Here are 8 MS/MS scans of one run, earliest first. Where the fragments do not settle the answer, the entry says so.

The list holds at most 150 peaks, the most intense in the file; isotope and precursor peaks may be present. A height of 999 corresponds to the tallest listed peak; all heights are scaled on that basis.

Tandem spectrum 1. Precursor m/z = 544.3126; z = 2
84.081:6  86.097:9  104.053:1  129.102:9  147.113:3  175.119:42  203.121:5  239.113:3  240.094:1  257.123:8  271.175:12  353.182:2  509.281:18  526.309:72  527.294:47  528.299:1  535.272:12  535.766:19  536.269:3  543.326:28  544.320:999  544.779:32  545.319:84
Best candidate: no reliable match

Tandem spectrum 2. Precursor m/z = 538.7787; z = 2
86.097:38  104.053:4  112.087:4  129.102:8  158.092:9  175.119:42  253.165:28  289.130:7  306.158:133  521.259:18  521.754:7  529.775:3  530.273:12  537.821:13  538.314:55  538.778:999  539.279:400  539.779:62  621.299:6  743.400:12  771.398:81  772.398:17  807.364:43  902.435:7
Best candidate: LRAEVSDMR 45% / LRGEVSEMR 35%
Identified fragments (top candidate):
86.097,imm(L/I)
104.053,imm(M)
112.087,imm(R-NH3)
158.092,y1-NH3
175.119,y1
253.165,b2-NH3
289.130,y2-NH3
306.158,y2
529.775,p-H2O++
538.778,p++
539.279,p++ isotope
539.779,p++ 2nd isotope
743.400,a7
771.398,b7
772.398,b7 isotope
807.364,y7
902.435,b8

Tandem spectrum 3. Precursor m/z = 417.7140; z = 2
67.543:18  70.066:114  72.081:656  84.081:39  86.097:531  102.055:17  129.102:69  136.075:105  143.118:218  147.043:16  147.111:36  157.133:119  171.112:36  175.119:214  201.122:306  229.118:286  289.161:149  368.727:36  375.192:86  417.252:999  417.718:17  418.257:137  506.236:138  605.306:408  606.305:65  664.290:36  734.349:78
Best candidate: not identified

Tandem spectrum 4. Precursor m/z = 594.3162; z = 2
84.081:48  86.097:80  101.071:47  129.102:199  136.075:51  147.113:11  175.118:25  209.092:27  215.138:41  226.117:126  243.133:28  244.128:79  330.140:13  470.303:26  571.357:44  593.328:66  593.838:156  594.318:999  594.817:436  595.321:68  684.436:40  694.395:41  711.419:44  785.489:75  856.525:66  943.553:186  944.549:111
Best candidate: not identified

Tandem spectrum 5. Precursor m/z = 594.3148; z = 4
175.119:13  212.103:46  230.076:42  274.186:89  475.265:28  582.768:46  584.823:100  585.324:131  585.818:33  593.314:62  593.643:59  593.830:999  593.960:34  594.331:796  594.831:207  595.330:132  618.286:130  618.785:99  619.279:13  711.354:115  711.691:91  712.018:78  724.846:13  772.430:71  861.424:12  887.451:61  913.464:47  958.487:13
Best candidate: no confident match

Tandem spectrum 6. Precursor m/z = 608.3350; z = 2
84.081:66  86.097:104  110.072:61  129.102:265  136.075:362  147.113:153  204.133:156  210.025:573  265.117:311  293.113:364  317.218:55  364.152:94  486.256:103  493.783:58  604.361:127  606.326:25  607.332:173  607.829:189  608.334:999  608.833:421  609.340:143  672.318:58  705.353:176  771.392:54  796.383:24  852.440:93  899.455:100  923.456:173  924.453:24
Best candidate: RC(cam)NIQVQLGK 95%
Identified fragments:
84.081,imm(K-NH3)
86.097,imm(L/I)
129.102,y1-H2O
147.113,y1
204.133,y2
317.218,y3
608.334,p++
608.833,p++ isotope
609.340,p++ 2nd isotope
672.318,b5
771.392,b6
899.455,b7

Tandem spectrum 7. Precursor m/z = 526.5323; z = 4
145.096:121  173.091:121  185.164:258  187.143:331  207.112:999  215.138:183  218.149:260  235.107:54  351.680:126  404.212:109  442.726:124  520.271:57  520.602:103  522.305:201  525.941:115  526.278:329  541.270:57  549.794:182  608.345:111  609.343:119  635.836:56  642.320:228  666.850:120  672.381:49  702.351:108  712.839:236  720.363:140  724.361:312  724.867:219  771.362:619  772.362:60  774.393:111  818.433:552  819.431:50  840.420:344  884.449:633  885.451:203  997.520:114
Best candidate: KVYNQSLTATLIETHGEAK 98%
Identified fragments:
218.149,y2
351.680,b6-H2O++
404.212,y4
442.726,y8++
541.270,y5
549.794,y10++
635.836,y12++
642.320,y6
702.351,b6-H2O
720.363,b6
771.362,y7
772.362,y7 isotope
884.449,y8
885.451,y8 isotope
997.520,y9

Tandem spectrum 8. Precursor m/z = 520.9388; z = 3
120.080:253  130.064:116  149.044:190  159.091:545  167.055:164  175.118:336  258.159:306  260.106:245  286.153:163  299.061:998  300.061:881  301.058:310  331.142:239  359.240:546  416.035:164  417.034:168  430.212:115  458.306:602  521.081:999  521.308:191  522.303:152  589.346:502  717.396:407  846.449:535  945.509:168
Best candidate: GAMAVWVEQMVALR 95%
Identified fragments:
159.091,imm(W)
175.118,y1
258.159,int(VW-CO)
260.106,b3
286.153,int(VW)
331.142,b4
359.240,y3
430.212,b5
458.306,y4
589.346,y5
717.396,y6
846.449,y7
945.509,y8

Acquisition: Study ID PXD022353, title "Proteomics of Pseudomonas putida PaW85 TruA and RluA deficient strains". In terms of species, the sample is from Pseudomonas putida KT2440. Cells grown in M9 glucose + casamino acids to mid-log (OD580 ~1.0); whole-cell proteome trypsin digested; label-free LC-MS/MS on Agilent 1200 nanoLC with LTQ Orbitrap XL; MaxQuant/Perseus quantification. Sample details: strain: PaW85 (KT2440 isogenic); material: whole cells; genotype: rluA deletion; medium: M9 glucose + casamino acids; time: mid-log phase. The proteins had been digested by trypsin. Data were collected on LTQ Orbitrap XL.